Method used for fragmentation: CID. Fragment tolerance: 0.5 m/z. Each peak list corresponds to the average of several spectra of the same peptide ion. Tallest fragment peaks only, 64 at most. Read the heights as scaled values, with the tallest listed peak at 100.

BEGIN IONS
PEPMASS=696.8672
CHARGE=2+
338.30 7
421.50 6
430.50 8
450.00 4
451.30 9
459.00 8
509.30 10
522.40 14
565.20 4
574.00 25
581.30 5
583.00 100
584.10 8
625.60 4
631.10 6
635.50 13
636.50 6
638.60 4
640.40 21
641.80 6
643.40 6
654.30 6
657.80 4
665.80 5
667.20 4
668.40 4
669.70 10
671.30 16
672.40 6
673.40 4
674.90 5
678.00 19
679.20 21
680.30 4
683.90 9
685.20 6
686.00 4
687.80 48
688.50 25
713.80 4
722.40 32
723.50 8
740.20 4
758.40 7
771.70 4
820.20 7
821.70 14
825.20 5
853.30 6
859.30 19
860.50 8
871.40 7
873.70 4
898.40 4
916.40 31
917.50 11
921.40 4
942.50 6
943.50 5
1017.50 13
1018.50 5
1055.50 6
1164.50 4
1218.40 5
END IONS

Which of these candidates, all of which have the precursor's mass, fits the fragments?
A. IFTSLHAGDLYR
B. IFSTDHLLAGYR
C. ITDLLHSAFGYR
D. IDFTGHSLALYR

Answer: D
Number of matched b and y ions: 6 for A, 4 for B, 4 for C and 20 for D.

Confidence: 99%
Assigned peaks: y2 at 338.30; y3 at 451.30; y4 at 522.40; y5 at 635.50; y6 at 722.40; y7 at 859.30; y8 at 916.40; y9 at 1017.50; y9^2+ at 509.30; y10 at 1164.50; y10^2+ at 583.00; y11^2+ at 640.40; b6 at 671.30; b7 at 758.40; b8 at 871.40; b9 at 942.50; b10 at 1055.50; y8-H2O at 898.40; y10-H2O^2+ at 574.00; b7-H2O at 740.20; b8-H2O at 853.30; p-H2O^2+ at 687.80; y5 isotope at 636.50; b6 isotope at 672.40; y6 isotope at 723.50; y8 isotope at 917.50; y9 isotope at 1018.50